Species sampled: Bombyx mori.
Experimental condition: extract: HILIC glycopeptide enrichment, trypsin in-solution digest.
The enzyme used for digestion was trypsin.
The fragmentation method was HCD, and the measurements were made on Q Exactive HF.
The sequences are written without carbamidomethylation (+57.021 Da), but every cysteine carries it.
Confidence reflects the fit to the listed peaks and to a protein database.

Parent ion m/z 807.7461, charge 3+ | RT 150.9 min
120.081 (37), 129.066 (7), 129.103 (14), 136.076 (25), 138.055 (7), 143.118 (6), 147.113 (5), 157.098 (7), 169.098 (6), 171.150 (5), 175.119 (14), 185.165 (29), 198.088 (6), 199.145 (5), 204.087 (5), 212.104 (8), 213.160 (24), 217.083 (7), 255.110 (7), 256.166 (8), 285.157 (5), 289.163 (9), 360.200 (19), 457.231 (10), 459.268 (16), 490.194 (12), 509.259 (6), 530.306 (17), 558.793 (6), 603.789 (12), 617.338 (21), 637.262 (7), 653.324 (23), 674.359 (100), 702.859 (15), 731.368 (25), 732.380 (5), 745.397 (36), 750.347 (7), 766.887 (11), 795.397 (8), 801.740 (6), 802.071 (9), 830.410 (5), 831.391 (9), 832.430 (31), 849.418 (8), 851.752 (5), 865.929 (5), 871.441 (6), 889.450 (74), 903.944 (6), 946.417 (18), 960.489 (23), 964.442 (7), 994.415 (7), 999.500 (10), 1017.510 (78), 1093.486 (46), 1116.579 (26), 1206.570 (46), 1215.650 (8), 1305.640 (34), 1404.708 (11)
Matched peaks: 175.119 = y1 +R, 289.163 = y2 +N, 360.200 = y3 +A, 459.268 = y4 +V, 530.306 = y5 +A, 617.338 = y6 +S, 674.359 = y7 +G, 745.397 = y8 +A, 832.430 = y9 +S, 889.450 = y10 +G, 960.489 = y11 +A, 1017.510 = y12 +G, 509.259 = y12++, 1116.579 = y13 +V, 558.793 = y13++, 1215.650 = y14 +V, 213.160 = b2 +VL, 457.231 = b4 +ED, 831.391 = b7 +PNY, 946.417 = b8 +D, 1093.486 = b9 +F, 1206.570 = b10 +I, 1305.640 = b11 +V, 1404.708 = b12 +V, 871.441 = y10-H2O, 999.500 = y12-H2O, 185.165 = a2, 801.740 = prec-H2O+++, 802.071 = prec-NH3+++, 129.066 = int(GA), 129.103 = int(VG-CO), 157.098 = int(VG), 171.150 = int(VV-CO), 199.145 = int(VV), 212.104 = int(PN), 256.166 = int(VVG), 285.157 = int(VAN), 490.194 = int(DPNY), 637.262 = int(PNYDF), 750.347 = int(PNYDFI), 120.081 = immonium F, 136.076 = immonium Y
First choice: VLEDPNYDFIVVGAGSAGSAVANR
Match confidence: 0.99
Lower-ranked matches: -
Elemental formula: C106H165N29O36 | Monoisotopic mass: 2420.1972 Da | Explained intensity: 82% | Bonds covered: 19 of 23 | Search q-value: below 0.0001 | Taxon: Bombyx mori | Measured neutral mass: 2420.216 Da | Stretches of unproven order: V1-L2, E3-D4, P5-Y7